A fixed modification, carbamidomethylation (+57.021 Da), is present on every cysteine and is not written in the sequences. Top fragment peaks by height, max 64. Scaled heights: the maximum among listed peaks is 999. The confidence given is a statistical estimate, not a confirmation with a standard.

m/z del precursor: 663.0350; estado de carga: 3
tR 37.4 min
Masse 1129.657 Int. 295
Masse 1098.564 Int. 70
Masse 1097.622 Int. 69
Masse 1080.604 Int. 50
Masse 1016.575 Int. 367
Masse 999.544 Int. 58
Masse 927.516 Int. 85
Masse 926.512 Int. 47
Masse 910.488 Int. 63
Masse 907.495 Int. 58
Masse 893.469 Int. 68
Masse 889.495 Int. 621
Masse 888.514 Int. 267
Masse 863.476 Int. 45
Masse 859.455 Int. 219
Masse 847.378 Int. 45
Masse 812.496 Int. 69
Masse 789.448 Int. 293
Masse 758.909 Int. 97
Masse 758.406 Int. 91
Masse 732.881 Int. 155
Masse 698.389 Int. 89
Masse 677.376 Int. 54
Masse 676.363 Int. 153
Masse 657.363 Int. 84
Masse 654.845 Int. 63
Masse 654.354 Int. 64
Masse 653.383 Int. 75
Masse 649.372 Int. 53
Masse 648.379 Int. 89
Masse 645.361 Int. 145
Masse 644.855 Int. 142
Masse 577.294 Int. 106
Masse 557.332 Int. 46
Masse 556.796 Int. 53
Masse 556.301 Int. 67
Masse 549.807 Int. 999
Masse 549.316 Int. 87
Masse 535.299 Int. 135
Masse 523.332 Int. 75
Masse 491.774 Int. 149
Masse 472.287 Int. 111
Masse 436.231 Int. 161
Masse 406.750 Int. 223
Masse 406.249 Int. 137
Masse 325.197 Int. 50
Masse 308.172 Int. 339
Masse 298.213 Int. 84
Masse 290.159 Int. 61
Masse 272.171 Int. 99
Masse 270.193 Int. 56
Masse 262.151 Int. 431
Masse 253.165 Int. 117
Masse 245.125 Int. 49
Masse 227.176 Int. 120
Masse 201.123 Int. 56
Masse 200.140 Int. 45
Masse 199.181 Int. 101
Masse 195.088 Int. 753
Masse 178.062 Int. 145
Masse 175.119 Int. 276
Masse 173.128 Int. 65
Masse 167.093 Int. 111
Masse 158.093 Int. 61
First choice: IRGPVPGPDFPRPEPISR
Estimated confidence: very likely, 90%
Mass error: +1.6 ppm | Share of listed intensity explained: 41% | Backbone bonds with an ion: 7 of 17 | From protein: Transketolase (TK) (tktB, Q0RP63) | Order not fixed by the main ion series: I1-R2, G3-V5, P6-D9, F10-R12, P13-E14, P15-I16
Fragment assignments: y9^2+ = 549.807, b9 = 889.495, y2 = 262.151, y1 = 175.119, y16^2+ = 859.455, y13^2+ = 732.881, b12^2+ = 645.361, b2-17 = 253.165, y4 = 472.287, b14^2+ isotope = 758.909, b14^2+ = 758.406, y6 = 698.389, parent-17^3+ = 657.363, b5 = 523.332, int. IS-28 = 173.128, y1-17 = 158.093, b2 = 270.193, int. IS = 201.123, y9-18 = 1080.604, y2-17 = 245.125, b16^2+ = 863.476

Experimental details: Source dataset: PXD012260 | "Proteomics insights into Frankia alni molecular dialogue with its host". Sample source (organism): Frankia alni ACN14a. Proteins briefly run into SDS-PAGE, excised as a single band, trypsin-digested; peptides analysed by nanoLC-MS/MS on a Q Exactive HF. Conditions of this sample: strain: ACN14a. Proteins were cut into peptides with trypsin.